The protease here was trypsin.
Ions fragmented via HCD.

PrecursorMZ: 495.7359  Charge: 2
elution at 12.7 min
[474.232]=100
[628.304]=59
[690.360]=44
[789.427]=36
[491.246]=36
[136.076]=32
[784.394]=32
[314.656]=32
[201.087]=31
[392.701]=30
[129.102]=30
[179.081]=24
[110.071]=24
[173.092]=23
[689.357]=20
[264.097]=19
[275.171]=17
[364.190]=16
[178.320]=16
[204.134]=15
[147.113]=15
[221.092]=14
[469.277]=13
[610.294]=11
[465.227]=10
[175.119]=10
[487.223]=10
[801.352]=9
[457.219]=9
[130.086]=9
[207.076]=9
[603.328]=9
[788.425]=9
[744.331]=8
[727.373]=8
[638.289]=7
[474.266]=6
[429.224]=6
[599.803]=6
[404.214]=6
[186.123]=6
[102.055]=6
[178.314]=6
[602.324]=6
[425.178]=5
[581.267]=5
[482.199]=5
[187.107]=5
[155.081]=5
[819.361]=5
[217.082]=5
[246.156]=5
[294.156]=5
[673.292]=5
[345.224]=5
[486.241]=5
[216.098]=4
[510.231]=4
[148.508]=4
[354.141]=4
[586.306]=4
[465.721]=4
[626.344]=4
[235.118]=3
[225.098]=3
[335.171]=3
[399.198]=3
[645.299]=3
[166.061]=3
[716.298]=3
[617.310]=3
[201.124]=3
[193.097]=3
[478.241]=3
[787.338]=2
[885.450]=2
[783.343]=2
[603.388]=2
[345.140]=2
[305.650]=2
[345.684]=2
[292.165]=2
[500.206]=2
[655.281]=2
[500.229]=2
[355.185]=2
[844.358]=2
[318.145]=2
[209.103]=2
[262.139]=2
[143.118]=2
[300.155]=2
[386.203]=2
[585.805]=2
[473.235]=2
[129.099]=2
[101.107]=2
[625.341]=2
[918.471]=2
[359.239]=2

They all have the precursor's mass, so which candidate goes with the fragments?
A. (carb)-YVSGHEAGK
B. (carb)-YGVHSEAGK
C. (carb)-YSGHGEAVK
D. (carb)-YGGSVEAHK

B = (carb)-YGVHSEAGK.

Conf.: 0.85
Identified fragments: immonium K = 101.107 | immonium E = 102.055 | immonium H = 110.071 | y1-H2O = 129.102 | y1-NH3 = 130.086 | immonium Y = 136.076 | y1 = 147.113 | internal EA-CO = 173.092 | a1 = 179.081 | y2-H2O = 186.123 | y2-NH3 = 187.107 | internal EA = 201.087 | y2 = 204.134 | b1 = 207.076 | internal SE = 217.082 | internal HS = 225.098 | b2 = 264.097 | y3 = 275.171 | internal GVH = 294.156 | y6-H2O^2 = 305.650 | y6^2 = 314.656 | a3 = 335.171 | internal SEAG = 345.140 | internal HSE = 354.141 | y7-H2O^2 = 355.185 | y7^2 = 364.190 | y4-H2O = 386.203 | y8^2 = 392.701 | y4 = 404.214 | internal HSEA = 425.178 | y5-H2O = 473.235 | parent-NH3^2 = 487.223 | y5 = 491.246 | b4 = 500.229 | y6-H2O = 610.294 | y6 = 628.304 | b6 = 716.298 | y7 = 727.373 | y8 = 784.394 | b7 = 787.338 | b8 = 844.358